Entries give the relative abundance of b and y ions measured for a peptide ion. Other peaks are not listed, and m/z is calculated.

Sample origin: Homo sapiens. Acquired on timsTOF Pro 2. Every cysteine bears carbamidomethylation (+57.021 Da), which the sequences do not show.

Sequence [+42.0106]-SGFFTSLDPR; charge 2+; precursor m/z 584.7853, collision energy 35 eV
(272.172, 100.0) "y2"
(334.140, 64.4) "b3"
(481.208, 32.2) "b4"
(500.283, 58.7) "y4"
(587.315, 76.2) "y5"
(688.362, 41.3) "y6"
(835.431, 88.1) "y7"
(1039.521, 22.4) "y9"

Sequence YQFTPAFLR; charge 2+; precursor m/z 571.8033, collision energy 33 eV
(292.129, 85.4) "b2"
(506.309, 85.4) "y4"
(603.361, 80.0) "y5"
(704.409, 56.0) "y6"
(851.477, 100.0) "y7"
(979.536, 81.3) "y8"

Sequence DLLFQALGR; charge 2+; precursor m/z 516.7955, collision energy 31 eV
(229.118, 14.5) "b2"
(232.140, 17.4) "y2"
(342.202, 27.2) "b3"
(345.224, 7.9) "y3"
(416.262, 37.3) "y4"
(489.271, 4.7) "b4"
(544.320, 79.5) "y5"
(617.329, 11.3) "b5"
(688.366, 7.4) "b6"
(691.389, 50.3) "y6"
(804.473, 100.0) "y7"

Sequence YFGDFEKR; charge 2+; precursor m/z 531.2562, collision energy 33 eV
(303.214, 19.7) "y2"
(311.139, 32.8) "b2"
(368.160, 5.5) "b3"
(432.257, 23.1) "y3"
(483.187, 26.5) "b4"
(579.325, 14.7) "y4"
(694.352, 28.3) "y5"
(751.373, 100.0) "y6"
(898.442, 52.2) "y7"

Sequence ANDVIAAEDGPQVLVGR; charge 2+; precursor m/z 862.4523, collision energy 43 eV
(301.114, 100.0) "b3"
(331.209, 16.2) "y3"
(400.183, 28.6) "b4"
(444.293, 39.7) "y4"
(513.267, 29.1) "b5"
(543.361, 18.8) "y5"
(584.304, 41.9) "b6"
(655.341, 23.5) "b7"
(768.473, 33.8) "y7"
(784.384, 25.2) "b8"
(825.494, 17.5) "y8"
(899.411, 30.8) "b9"
(940.521, 32.1) "y9"
(1069.564, 14.5) "y10"
(1140.601, 27.3) "y11"
(1211.638, 20.5) "y12"
(1324.722, 3.8) "y13"
(1492.764, 21.8) "b15"

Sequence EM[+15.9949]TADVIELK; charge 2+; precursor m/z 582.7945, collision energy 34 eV
(260.197, 41.5) "y2"
(277.085, 100.0) "b2"
(378.133, 25.6) "b3"
(389.239, 23.6) "y3"
(502.324, 55.9) "y4"
(601.392, 27.7) "y5"
(663.265, 36.9) "b6"
(716.419, 62.1) "y6"
(787.456, 44.1) "y7"
(888.504, 61.0) "y8"
(905.392, 14.9) "b8"
(1035.539, 29.2) "y9"

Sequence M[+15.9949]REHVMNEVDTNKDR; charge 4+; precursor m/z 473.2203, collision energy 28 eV
(400.681, 100.0) "b6++"
(418.241, 50.0) "y3"
(433.186, 95.4) "b3"
(457.702, 49.3) "b7++"
(522.224, 69.7) "b8++"
(532.284, 41.5) "y4"
(545.760, 55.3) "y9++"
(570.245, 22.4) "b4"
(571.758, 57.2) "b9++"
(611.280, 73.7) "y10++"
(633.331, 30.9) "y5"
(669.314, 67.1) "b5"
(748.358, 40.1) "y6"

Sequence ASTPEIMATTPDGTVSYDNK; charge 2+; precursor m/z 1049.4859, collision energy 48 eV
(261.156, 98.9) "y2"
(486.219, 62.9) "b5"
(599.304, 84.3) "b6"
(626.278, 75.3) "y5"
(725.346, 85.4) "y6"
(730.344, 100.0) "b7"
(801.381, 85.4) "b8"
(1003.477, 56.2) "b10"
(1095.495, 47.2) "y10"
(1196.543, 46.1) "y11"
(1297.591, 23.6) "y12"
(1368.628, 36.0) "y13"
(1472.694, 85.4) "b15"
(1499.668, 27.0) "y14"